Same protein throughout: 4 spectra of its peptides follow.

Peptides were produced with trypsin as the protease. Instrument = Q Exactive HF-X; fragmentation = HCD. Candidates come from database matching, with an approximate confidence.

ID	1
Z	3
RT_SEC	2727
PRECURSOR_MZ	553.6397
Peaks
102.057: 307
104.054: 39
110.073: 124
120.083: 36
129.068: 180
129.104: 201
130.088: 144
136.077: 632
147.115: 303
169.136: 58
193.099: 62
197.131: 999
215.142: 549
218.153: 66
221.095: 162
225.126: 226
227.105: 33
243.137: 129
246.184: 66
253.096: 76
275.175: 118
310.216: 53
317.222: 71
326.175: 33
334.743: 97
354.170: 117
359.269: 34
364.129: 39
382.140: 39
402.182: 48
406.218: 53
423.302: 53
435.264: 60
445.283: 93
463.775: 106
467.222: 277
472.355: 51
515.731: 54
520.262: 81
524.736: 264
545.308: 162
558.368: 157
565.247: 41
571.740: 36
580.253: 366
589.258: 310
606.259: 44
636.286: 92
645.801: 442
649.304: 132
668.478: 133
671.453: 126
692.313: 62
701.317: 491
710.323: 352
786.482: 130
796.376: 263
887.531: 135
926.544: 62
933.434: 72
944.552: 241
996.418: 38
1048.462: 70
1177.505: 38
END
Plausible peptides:
1. YTHYAPEEPVILVK (confidence 99%)
Peak labels: 147.115: y1, 246.184: y2, 359.269: y3, 472.355: y4, 668.478: y6, 334.743: y6 2+, 402.182: b3, 565.247: b4, 636.286: b5, 129.104: y1-H2O, 130.088: y1-NH3, 102.057: immonium E, 110.073: immonium H, 136.077: immonium Y
Looks chimeric with: YGTDLIQAVK, charge 2, m/z 554.31; its peaks: 221.095: b2, 317.222: y3, 445.283: y4, 558.368: y5, 671.453: y6, 786.482: y7, 887.531: y8, 944.552: y9

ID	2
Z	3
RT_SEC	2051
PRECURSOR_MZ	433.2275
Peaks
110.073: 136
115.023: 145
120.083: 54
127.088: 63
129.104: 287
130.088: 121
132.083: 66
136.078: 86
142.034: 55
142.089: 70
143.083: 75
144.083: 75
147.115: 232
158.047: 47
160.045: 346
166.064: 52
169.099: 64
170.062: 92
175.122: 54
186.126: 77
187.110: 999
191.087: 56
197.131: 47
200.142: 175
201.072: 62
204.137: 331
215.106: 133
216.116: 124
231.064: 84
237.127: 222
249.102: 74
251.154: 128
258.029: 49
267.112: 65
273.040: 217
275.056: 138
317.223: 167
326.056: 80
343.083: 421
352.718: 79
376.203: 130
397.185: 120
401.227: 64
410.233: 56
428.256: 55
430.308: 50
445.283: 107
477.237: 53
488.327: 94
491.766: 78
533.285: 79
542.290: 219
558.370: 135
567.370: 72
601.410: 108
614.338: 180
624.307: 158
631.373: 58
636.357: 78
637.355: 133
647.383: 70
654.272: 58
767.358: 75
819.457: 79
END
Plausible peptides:
1. DVTYDHHLIGK (confidence 99%)
Peak labels: 147.115: y1, 204.137: y2, 317.223: y3, 430.308: y4, 567.370: y5, 352.718: y6 2+, 819.457: y7, 410.233: y7 2+, 491.766: y8 2+, 542.290: y9 2+, 215.106: b2, 129.104: y1-H2O, 130.088: y1-NH3, 186.126: y2-H2O, 401.227: y7-H2O 2+, 533.285: y9-H2O 2+, 187.110: a2, 110.073: immonium H, 136.078: immonium Y

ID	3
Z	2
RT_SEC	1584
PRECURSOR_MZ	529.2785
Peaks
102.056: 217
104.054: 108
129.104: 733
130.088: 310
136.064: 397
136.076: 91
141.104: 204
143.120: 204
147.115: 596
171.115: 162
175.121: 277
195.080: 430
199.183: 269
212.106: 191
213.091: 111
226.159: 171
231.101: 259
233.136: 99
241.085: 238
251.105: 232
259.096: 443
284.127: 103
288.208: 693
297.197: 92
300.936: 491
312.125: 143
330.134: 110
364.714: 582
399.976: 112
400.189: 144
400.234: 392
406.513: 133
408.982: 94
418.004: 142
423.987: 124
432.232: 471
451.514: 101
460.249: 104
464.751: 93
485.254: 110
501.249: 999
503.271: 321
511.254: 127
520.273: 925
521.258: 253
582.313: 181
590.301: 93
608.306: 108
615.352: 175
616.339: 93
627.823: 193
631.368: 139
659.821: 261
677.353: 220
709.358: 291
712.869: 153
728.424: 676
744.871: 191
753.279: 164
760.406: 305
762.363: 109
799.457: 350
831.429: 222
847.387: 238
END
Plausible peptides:
1. EEAPKAPGMK (confidence 99%)
Peak labels: 147.115: y1, 432.232: y4, 503.271: y5, 631.368: y6, 728.424: y7, 364.714: y7 2+, 799.457: y8, 400.234: y8 2+, 464.751: y9 2+, 259.096: b2, 330.134: b3, 129.104: y1-H2O, 130.088: y1-NH3, 241.085: b2-H2O, 312.125: b3-H2O, 608.306: b6-H2O, 102.056: a1, 231.101: a2, 520.273: precursor-H2O 2+, 297.197: int(APK), 582.313: int(PKAPGM), 104.054: immonium M

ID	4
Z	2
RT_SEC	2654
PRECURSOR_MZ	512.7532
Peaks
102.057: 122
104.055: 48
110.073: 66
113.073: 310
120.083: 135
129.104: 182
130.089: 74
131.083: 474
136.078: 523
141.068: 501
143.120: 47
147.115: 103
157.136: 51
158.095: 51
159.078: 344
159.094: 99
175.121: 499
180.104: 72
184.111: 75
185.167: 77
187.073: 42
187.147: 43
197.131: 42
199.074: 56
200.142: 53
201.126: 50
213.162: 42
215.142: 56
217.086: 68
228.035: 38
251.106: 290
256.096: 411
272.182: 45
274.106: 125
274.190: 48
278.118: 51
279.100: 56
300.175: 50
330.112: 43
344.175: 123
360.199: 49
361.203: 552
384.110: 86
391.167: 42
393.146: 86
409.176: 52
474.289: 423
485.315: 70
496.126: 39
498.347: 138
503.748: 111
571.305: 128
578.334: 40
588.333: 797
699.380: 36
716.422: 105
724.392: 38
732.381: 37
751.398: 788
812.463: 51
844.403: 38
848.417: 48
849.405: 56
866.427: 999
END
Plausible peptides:
1. GTDYNLWR (confidence 99%)
Peak labels: 175.121: y1, 361.203: y2, 474.289: y3, 588.333: y4, 751.398: y5, 866.427: y6, 159.078: b2, 274.106: b3, 158.095: y1-NH3, 344.175: y2-NH3, 571.305: y4-NH3, 848.417: y6-H2O, 849.405: y6-NH3, 141.068: b2-H2O, 256.096: b3-H2O, 131.083: a2, 503.748: precursor-H2O 2+, 199.074: int(TD-H2O), 217.086: int(TD), 251.106: int(DY-CO), 272.182: int(LW-CO), 278.118: int(YN), 279.100: int(DY), 300.175: int(LW), 393.146: int(DYN), 136.078: immonium Y, 159.094: immonium W

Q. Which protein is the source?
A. Threonylcarbamoyl-AMP synthase (RAK27_01250, A0AAW9JRR7, Carnobacterium maltaromaticum).

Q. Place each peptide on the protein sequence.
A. DVTYDHHLIGK (208-218), EEAPKAPGMK (219-228), YTHYAPEEPVILVK (229-242), GTDYNLWR (243-250).

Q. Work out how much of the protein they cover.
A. The peptides cover 43 of the 340 residues, i.e. 13%.